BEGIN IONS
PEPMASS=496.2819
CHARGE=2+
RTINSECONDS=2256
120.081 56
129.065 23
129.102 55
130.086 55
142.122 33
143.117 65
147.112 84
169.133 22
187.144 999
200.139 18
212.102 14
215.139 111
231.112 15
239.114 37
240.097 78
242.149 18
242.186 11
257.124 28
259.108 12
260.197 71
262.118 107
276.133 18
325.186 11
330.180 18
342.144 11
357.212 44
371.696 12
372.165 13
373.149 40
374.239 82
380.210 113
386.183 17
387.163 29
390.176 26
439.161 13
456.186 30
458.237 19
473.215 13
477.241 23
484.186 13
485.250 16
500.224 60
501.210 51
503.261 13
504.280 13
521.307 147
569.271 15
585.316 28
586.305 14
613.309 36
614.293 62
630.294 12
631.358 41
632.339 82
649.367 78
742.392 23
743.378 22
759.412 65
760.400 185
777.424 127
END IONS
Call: TLQQFNIK
Match confidence: 0.99
Elemental formula: C45H74N12O13 | Intensity explained: 68% | Backbone bonds with an ion: 6 of 7 | From protein: Arfaptin-2 (ARFIP2, P53365) | Location: 319-326 | Protein's organism: Homo sapiens
Peak labels: 120.081 [imm F], 129.102 [y1-H2O], 130.086 [y1-NH3], 147.112 [y1], 187.144 [a2], 215.139 [b2], 242.149 [int LQ], 242.186 [y2-H2O], 257.124 [int QQ], 260.197 [y2], 262.118 [int FN], 276.133 [int QF], 325.186 [y5^2+], 357.212 [y3-NH3], 374.239 [y3], 390.176 [int QFN], 503.261 [int QFNI], 504.280 [y4-NH3], 521.307 [y4], 632.339 [y5-NH3], 649.367 [y5], 760.400 [y6-NH3], 777.424 [y6]

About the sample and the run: This one is from Homo sapiens. Fragmented by HCD.